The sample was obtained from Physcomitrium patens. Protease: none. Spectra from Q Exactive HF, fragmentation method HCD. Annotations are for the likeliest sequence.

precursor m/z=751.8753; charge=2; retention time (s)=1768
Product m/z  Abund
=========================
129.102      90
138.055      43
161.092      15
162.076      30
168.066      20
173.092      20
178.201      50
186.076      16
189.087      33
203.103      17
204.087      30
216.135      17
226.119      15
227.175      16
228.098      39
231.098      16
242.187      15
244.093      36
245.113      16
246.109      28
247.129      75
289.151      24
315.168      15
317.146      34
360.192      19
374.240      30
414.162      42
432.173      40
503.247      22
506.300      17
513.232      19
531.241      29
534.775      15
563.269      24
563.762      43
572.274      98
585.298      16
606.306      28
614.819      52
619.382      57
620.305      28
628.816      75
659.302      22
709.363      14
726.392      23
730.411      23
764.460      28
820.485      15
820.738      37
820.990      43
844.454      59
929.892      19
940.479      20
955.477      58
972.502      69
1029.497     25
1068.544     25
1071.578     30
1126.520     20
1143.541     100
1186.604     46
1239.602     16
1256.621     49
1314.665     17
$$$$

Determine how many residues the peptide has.
Peptide length = 15 residues.

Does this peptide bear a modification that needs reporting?
No modifications to list.

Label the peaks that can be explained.
161.092 = a2; 189.087 = b2; 227.175 = IL internal; 228.098 = b3-H2O; 244.093 = GAD internal; 246.109 = b3; 247.129 = y2; 289.151 = a4; 317.146 = b4; 414.162 = b5-H2O; 432.173 = b5; 503.247 = a6; 513.232 = b6-H2O; 531.241 = b6; 563.269 = b12-H2O^2; 563.762 = b12-NH3^2; 572.274 = b12^2; 620.305 = b13-NH3^2; 628.816 = b13^2; 659.302 = b7; 730.411 = y7; 844.454 = y8; 955.477 = y9-NH3; 1029.497 = b11; 1071.578 = y10; 1126.520 = b12-NH3; 1143.541 = b12; 1186.604 = y11; 1239.602 = b13-NH3; 1256.621 = b13; 1314.665 = y13

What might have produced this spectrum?
#1 STGADVQNKAGNILD [99%]

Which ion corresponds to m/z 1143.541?
The ion b12 accounts for m/z 1143.541: the first 12 residues (STGADVQNKAGN), charge 1+.